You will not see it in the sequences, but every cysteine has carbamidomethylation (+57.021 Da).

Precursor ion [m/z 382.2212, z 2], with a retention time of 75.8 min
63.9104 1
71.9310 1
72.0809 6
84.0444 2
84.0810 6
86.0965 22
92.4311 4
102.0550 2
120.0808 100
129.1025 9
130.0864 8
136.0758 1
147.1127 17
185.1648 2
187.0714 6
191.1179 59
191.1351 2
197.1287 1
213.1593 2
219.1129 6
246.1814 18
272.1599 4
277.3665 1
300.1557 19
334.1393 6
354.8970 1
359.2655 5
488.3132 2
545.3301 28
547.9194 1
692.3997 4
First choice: AFGEIVK
Confidence: 99%
Monoisotopic mass: 762.4276 Da
Precursor error: +0.3 ppm
Explained intensity: 95%
Bonds covered: 6 of 6
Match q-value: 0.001
Source protein: Aconitate hydratase B (acnB, P56418)
Taxon: Helicobacter pylori
Precursor neutral mass: 762.428 Da
Peaks accounted for: 72.0809 -> V immonium; 84.0444 -> E-H2O immonium; 84.0810 -> K-NH3 immonium; 86.0965 -> L/I immonium; 102.0550 -> E immonium; 120.0808 -> F immonium; 129.1025 -> y1-H2O; 130.0864 -> y1-NH3; 147.1127 -> y1; 185.1648 -> internal IV-CO; 187.0714 -> internal GE; 191.1179 -> a2; 213.1593 -> internal IV; 219.1129 -> b2; 246.1814 -> y2; 300.1557 -> internal GEI; 334.1393 -> internal FGE; 359.2655 -> y3; 488.3132 -> y4; 545.3301 -> y5; 692.3997 -> y6

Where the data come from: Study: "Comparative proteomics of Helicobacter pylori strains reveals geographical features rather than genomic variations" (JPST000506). Cleavage enzyme: trypsin.